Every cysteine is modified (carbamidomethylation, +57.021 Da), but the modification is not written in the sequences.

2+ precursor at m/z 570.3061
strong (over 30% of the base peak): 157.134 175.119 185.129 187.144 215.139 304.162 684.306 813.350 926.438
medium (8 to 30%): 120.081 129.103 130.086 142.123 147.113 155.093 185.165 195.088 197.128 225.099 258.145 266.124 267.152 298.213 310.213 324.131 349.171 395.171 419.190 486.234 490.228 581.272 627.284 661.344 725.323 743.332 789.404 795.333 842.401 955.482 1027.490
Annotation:
129.103: y1-18
130.086: y1-17
147.113: y1
157.134: a2
185.129: b2
298.213: b3
349.171: y3
395.171: int. EQH
486.234: y4
725.323: y6-18
743.332: y6
842.401: y7
955.482: y8
Ranked matches:
1. ALLVEQHSDK (confidence 99%)
Calculated monoisotopic mass: 1138.5982 Da | Precursor error: -0.5 ppm | Intensity explained: 28% | Bond coverage: 6 of 9 | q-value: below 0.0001 | Protein: Possible zinc-binding dehydrogenase (PMI3630, B4EX29) | Residues: 3-12 | Order not shown by the fragments: A1-L2, E5-Q6, S8-D9
Probably mixed in: ITIEGHADER [z=2] - y1 175.119, b2 215.139, y2 304.162, y3 419.190, y4 490.228, y5 627.284, y6 684.306, y7 813.350, y8 926.438

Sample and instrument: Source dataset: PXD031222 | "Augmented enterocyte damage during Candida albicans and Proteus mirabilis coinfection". Species in the dataset: Candida albicans and Proteus mirabilis HI4320. Protease for the digest: trypsin. Instrument used: Q Exactive HF.